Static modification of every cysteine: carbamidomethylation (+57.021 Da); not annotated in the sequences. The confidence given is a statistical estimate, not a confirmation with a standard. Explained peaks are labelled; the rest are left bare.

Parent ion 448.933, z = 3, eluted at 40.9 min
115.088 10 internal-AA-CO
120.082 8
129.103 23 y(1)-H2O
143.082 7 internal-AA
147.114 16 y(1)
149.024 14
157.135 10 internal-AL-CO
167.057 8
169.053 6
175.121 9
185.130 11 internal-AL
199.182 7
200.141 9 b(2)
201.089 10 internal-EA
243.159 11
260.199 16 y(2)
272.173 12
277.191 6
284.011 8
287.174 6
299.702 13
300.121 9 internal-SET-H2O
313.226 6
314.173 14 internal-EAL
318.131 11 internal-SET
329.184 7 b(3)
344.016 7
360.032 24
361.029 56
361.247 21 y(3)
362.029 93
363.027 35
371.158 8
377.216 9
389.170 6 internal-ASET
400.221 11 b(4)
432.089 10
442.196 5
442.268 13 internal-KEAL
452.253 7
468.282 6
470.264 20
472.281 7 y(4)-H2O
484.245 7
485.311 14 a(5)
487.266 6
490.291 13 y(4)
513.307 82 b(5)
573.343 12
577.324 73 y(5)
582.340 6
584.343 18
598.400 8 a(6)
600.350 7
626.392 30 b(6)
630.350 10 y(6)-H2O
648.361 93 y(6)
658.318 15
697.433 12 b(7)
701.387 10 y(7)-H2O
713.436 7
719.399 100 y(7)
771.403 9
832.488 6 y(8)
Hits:
1. AKEALIAASETLK, probability 0.99
Chemical formula: C59H105N15O20
Calculated monoisotopic mass: 1343.7660 Da
Explained intensity: 58%
Cleavages seen: 11 of 12
Protein match: Structural maintenance of chromosomes protein 4 (SMC4, Q9NTJ3)
Taxon: Homo sapiens
Order not shown by the fragments: A1-K2

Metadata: Sampled organism(s): Homo sapiens. The digestion used trypsin. Dissociation method: HCD.